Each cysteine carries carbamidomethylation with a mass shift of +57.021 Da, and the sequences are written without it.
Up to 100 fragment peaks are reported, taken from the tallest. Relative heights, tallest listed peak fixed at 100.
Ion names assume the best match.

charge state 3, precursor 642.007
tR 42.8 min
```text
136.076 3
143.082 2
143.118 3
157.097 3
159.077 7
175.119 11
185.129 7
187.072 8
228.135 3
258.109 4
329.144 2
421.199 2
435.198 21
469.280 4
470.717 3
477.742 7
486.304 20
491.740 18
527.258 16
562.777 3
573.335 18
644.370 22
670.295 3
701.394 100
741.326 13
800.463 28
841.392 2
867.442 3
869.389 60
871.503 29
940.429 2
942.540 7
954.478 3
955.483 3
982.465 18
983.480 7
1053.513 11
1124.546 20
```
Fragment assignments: [(143.08, "internal AA"), (157.10, "internal VG"), (159.08, "a2"), (175.12, "y1"), (185.13, "internal IA"), (187.07, "b2"), (228.14, "internal AVG"), (258.11, "b3"), (329.14, "b4"), (435.20, "b9^2+"), (469.28, "y4-17"), (486.30, "y4"), (491.74, "b10^2+"), (527.26, "b11^2+"), (562.78, "b12^2+"), (573.34, "y5"), (644.37, "y6"), (670.30, "b7"), (701.39, "y7"), (741.33, "b8"), (800.46, "y8"), (841.39, "a9"), (869.39, "b9"), (871.50, "y9"), (942.54, "y10"), (954.48, "a10"), (955.48, "a10 iso1"), (982.47, "b10"), (1053.51, "b11"), (1124.55, "b12")]
Candidate: DAAAGHFAQIAAVGASPITR [very strong, 99%]
Formula: C84H134N26O26; Share of listed intensity explained: 94%; Bond coverage: 14 of 19; Organism: Caulobacter vibrioides; Measured neutral mass: 1922.999 Da

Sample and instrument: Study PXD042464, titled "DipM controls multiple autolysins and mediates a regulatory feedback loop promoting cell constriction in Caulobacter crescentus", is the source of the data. In terms of species, the sample is from Caulobacter vibrioides. Conditions of this sample: strain: NA1000 derivative; material: cells; extract: anti-FLAG co-immunoprecipitation after formaldehyde crosslinking. Peptides were generated by digestion with trypsin. The spectra come from Q Exactive Plus, and fragmentation was by HCD.